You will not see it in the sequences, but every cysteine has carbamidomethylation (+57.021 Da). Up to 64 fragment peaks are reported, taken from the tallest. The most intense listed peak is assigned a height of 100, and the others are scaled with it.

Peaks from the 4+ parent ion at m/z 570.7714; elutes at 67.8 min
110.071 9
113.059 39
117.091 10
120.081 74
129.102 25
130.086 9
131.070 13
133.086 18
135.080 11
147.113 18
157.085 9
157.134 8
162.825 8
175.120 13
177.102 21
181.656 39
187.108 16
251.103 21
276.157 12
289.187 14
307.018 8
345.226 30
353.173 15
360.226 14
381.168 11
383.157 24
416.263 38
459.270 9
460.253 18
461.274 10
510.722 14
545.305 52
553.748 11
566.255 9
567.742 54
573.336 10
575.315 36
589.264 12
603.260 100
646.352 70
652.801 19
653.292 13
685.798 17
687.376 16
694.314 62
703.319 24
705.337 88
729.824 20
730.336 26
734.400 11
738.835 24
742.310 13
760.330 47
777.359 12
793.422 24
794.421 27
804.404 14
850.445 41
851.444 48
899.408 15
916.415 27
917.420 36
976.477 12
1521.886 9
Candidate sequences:
1. AGHGSMVHDQNAVTAVCEAVAR (0.99)
Elemental formula: C92H150N32O32S2; Calculated mass: 2279.0535 Da; Explained intensity: 35%; Bonds covered: 11 of 21; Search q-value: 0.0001; Taxon: Mycobacterium tuberculosis; Neutral mass: 2279.056 Da; Residues whose order the peaks leave open: A1-Q10, V20-A21
Peak assignments: [(110.07, "immonium H"), (175.12, "y1"), (345.23, "y3"), (353.17, "y6^2"), (416.26, "y4"), (510.72, "b10^2"), (545.31, "y5"), (567.74, "b11^2"), (603.26, "b12^2"), (652.80, "b13^2"), (694.31, "b14-H2O^2"), (703.32, "b14^2"), (705.34, "y6"), (738.84, "b15^2"), (804.40, "y7")]
Another precursor seems to contribute: TGHTTFDVGFANTAAAK, 3+, precursor 570.28. Ions: y1 147.11, y3 289.19, y4 360.23, y5 461.27, y6 575.32, y7 646.35, b7 760.33, y8 793.42, y9 850.45, b9 916.42

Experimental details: Species: Mycobacterium tuberculosis H37Rv. For digestion, trypsin was used. The mass spectrometer was Orbitrap Eclipse.